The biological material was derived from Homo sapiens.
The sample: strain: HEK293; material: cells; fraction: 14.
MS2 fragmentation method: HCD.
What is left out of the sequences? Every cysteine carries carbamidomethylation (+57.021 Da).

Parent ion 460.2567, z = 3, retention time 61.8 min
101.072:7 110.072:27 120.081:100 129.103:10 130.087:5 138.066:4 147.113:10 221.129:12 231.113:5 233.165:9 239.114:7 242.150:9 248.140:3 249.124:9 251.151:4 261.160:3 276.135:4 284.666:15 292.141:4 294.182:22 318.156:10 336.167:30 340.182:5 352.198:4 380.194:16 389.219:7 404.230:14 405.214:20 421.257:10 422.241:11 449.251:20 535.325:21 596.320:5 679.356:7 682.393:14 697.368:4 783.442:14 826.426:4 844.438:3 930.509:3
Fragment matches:
y1 +K: 147.113
y2 +F: 294.182
y3 +Q: 422.241
y4 +I: 535.325
y5 +F: 682.393
y6 +T: 783.442
y7 +F: 930.509
b3 +PTH: 336.167
b4 +L: 449.251
b5 +F: 596.320
b6 +T: 697.368
b7 +F: 844.438
y1-H2O: 129.103
y1-NH3: 130.087
y3-H2O: 404.230
y3-NH3: 405.214
b3-H2O: 318.156
b6-H2O: 679.356
b6-H2O++: 340.182
b7-H2O: 826.426
a4: 421.257
int FT-CO: 221.129
int FT-H2O: 231.113
int LF-CO: 233.165
int TH: 239.114
int IQ: 242.150
int QF-CO: 248.140
int FT: 249.124
int HL: 251.151
int LF: 261.160
int QF: 276.135
int THL: 352.198
int FIQ: 389.219
immonium Q: 101.072
immonium H: 110.072
immonium F: 120.081
Match: PTHLFTFIQFK (confident, 99%)
PTMs: none | Molecular formula: C69H99N15O15 | Share of listed intensity explained: 92% | Bonds covered: 8 of 10 | Protein match: RNA-binding protein RO60 (RO60, P10155) | Position in protein: 122-132 | Organism: Homo sapiens